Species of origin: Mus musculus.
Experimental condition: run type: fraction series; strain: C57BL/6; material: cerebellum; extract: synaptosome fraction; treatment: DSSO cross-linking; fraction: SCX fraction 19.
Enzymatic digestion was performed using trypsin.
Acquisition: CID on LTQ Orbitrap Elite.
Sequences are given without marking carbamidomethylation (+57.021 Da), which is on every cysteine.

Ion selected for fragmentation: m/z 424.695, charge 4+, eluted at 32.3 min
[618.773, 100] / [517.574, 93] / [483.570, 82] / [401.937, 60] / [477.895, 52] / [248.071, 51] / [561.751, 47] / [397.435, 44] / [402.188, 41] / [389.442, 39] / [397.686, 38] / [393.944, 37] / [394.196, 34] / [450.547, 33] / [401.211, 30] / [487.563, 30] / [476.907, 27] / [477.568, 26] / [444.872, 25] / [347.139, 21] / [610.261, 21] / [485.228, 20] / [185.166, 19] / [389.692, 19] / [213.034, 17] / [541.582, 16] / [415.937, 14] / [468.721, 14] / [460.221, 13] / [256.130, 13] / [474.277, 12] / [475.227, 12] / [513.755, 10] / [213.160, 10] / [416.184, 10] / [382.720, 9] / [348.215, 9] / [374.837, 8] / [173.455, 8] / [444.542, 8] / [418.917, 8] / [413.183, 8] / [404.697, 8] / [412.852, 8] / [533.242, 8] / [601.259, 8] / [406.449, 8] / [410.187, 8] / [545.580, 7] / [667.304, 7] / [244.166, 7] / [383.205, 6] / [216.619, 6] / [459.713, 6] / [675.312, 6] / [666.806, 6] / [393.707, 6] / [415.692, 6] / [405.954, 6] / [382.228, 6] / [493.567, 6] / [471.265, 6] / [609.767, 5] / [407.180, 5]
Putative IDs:
  SCVINGEEHEQTHR	0.70
Peak assignments:
- 248.07: b2
- 347.14: b3
- 374.84: y9+++
- 412.85: y10+++
- 413.18: y10+++ isotope
- 450.55: y11+++
- 459.71: y7-H2O++
- 460.22: b4
- 468.72: y7++
- 483.57: y12+++
- 533.24: y8++
- 561.75: y9++
- 609.77: y10-H2O++
- 610.26: y10-NH3++
- 618.77: y10++
- 666.81: y11-NH3++
- 667.30: y11-NH3++ isotope
- 675.31: y11++